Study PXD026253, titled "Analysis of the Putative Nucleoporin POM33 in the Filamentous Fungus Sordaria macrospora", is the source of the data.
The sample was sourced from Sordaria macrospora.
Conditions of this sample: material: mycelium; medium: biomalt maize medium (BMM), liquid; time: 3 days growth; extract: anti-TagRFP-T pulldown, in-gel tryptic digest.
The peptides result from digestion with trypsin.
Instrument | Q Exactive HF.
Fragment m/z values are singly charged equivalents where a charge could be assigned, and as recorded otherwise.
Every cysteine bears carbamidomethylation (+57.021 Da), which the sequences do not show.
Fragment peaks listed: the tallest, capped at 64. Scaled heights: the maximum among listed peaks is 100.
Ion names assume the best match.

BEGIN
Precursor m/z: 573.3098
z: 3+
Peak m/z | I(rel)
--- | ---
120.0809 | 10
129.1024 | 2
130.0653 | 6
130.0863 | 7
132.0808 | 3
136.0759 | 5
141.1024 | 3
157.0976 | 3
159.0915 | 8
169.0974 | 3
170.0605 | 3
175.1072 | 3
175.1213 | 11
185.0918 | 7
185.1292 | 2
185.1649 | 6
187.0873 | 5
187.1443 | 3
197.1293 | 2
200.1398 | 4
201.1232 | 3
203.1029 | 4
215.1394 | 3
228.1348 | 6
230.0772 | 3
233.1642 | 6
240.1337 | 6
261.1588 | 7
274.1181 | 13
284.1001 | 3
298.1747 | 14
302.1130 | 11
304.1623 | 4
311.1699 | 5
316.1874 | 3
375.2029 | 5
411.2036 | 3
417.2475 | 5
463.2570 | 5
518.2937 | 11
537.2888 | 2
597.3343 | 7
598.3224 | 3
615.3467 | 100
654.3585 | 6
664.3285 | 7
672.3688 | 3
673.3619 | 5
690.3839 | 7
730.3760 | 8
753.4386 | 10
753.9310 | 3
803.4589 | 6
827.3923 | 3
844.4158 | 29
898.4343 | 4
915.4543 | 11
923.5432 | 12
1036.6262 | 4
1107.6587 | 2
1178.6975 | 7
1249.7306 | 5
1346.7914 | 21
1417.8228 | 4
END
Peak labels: y1 175.1213, y2 304.1623, y3 417.2475, y4 518.2937, y5 615.3467, y6 730.3760, y7 844.4158, y8 915.4543, b2 203.1029, b3 316.1874, b4 463.2570, b6 690.3839, y5-H2O 597.3343, y5-NH3 598.3224, y7-NH3 827.3923, y8-NH3 898.4343, b2-H2O 185.0918, b3-H2O 298.1747, b6-H2O 672.3688, b6-NH3 673.3619, a2 175.1072, internal-LA 185.1292, internal-TL-CO 187.1443, internal-TL-H2O 197.1293, internal-LN-CO 200.1398, internal-TL 215.1394, internal-LN 228.1348, internal-ND 230.0772, internal-LF-CO 233.1642, internal-LF 261.1588, internal-FLN 375.2029, imm F 120.0809
Rank 1: TTLFLNLANDPTIER - 99%
Modified residues: none; Elemental formula: C76H124N20O25; Calculated monoisotopic mass: 1716.9046 Da; Share of listed intensity explained: 61%; Source protein: Vacuolar proton pump subunit B (SMACR_06242, A0A8S8ZRD6); Position in protein: 232-246; Protein's organism: Sordaria macrospora; Neutral mass: 1716.908 Da; Residues whose order the peaks leave open: L5-N6